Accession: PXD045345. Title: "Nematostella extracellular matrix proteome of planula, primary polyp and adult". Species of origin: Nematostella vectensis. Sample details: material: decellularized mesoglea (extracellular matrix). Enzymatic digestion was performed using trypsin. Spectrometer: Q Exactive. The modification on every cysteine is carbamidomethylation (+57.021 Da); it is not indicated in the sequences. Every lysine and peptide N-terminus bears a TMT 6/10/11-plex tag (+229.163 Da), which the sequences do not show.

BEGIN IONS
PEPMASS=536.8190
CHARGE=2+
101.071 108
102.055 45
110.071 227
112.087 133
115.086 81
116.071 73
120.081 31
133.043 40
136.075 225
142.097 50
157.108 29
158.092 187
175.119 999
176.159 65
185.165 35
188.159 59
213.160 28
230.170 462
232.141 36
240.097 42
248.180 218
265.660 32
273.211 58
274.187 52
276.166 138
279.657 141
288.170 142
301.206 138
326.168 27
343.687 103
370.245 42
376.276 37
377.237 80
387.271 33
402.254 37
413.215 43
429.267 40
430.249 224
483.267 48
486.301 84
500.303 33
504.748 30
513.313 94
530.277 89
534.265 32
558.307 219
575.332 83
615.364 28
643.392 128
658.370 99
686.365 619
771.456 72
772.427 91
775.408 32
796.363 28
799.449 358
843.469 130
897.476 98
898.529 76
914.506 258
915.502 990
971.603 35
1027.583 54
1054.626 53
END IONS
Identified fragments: 101.071 immonium Q, 102.055 immonium E, 112.087 immonium R-17, 157.108 y1-18, 158.092 y1-17, 175.119 y1, 230.170 tag ion, 273.211 a1, 274.187 y2, 301.206 b1, 370.245 y3-17, 387.271 y3, 402.254 a2, 430.249 b2, 558.307 b3, 643.392 y5, 658.370 a4, 686.365 b4, 771.456 a5, 772.427 y6, 799.449 b5
Proposed peptide: AEQQLVR - 99%
Modified residues: only the fixed ones
Molecular formula: C43[13C]4H82N13[15N]O14
Intensity explained: 49%
Precursor neutral mass: 1071.623 Da